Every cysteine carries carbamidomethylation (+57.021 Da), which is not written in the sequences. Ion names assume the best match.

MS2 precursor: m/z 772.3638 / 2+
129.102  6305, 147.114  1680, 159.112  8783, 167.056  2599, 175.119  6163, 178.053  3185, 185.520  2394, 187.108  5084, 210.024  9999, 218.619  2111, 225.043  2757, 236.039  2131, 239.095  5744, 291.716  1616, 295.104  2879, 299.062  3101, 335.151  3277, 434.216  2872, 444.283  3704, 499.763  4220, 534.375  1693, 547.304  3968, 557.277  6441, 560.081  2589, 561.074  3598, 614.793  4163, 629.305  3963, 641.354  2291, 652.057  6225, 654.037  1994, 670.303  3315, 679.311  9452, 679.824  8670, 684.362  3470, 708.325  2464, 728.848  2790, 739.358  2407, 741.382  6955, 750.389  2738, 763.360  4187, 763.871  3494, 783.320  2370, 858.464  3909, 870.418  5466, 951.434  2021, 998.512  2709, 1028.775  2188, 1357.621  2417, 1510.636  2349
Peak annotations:
ion	m/z
y(1)+ +R	175.119
y(2)+ +C	335.151
y(3)+ +V	434.216
y(4)+ +L	547.304
y(5)+ +H	684.362
y(6)+ +G	741.382
y(7)+ +E	870.418
y(8)+ +K	998.512
y(8)++	499.763
y(9)++ +D	557.277
y(10)++ +D	614.793
y(11)+ +E	1357.621
y(11)++	679.311
y(12)++ +V	728.848
b(2)+ +SV	187.108
y(11)-H2O++	670.303
a(2)+	159.112
p-H2O++	763.360
Candidates:
#1 SVEDDKEGHLVCR | high, 99%
Modified residues: only the fixed ones
Chemical formula: C62H102N20O24S
Theoretical neutral mass: 1542.7097 Da
Observed mass: 1542.713 Da

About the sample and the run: The study's record names Homo sapiens and Mus musculus. Digestion enzyme: trypsin. The instrument used was Q Exactive.